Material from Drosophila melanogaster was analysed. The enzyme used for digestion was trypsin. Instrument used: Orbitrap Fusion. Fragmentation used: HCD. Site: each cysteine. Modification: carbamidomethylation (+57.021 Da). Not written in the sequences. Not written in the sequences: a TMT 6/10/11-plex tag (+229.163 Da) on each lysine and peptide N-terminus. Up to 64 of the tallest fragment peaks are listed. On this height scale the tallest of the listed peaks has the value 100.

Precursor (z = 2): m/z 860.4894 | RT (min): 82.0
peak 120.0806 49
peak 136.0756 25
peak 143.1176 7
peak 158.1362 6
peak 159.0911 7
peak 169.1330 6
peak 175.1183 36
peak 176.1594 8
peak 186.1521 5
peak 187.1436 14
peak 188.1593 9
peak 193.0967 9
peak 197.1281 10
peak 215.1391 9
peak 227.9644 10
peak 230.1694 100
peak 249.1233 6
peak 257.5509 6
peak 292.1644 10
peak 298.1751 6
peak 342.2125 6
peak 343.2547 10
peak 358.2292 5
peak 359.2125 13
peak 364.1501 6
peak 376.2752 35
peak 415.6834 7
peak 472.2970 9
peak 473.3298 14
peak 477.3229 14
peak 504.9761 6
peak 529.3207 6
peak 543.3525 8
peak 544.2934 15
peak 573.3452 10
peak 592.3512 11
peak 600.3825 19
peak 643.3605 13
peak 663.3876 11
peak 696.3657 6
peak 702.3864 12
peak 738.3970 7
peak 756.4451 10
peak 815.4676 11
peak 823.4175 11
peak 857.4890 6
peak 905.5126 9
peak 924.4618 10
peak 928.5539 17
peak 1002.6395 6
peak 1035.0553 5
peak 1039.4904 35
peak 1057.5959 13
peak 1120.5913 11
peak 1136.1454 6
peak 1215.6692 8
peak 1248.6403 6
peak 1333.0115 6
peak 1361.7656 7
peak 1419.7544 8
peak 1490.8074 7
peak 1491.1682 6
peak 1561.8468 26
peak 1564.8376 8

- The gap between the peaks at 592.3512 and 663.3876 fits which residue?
  They sit 71.0364 apart, and that matches alanine (A) (residue mass 71.0371).

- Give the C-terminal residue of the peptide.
  Lysine [K].

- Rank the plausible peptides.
  ELTELLEASEK
Match confidence: 0.99

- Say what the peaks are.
  230.1694 [cleaved tag], 376.2752 [y1], 928.5539 [b6], 359.2125 [b1], 1057.5959 [b7], 702.3864 [b4], 592.3512 [y3], 815.4676 [b5], 663.3876 [y4], 573.3452 [b3], 472.2970 [b2], 905.5126 [y6], 1215.6692 [b9], 1361.7656 [y10]

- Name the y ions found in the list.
  y1, y3, y4, y6 and y10.

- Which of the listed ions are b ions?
  b1, b2, b3, b4, b5, b6, b7 and b9.

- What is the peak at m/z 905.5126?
  m/z: 905.5126 | Ion: y6 | Description: the last 6 residues (LEASEK), charge 1+